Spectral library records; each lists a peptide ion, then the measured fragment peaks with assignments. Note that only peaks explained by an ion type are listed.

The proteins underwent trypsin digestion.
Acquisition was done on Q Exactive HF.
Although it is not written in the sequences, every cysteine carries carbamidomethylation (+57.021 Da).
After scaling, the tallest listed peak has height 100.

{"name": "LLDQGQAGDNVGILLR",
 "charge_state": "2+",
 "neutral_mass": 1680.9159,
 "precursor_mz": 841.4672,
 "mass_to_charge": [171.112, 175.118, 199.179, 216.097, 227.174, 244.091, 284.194, 288.201, 357.174, 401.285, 571.391, 670.459, 784.500, 899.526, 956.547, 1027.586, 1212.665],
 "intensity": [5, 53, 55, 13, 33, 36, 21, 12, 13, 43, 33, 5, 52, 22, 100, 94, 72],
 "assignment": ["int. GI", "y1", "a2", "int. DQ-CO", "b2", "int. DQ", "int. GIL", "y2", "int. LDQ", "y3", "y5", "y6", "y7", "y8", "y9", "y10", "y12"]}
Reliability: confident, 98%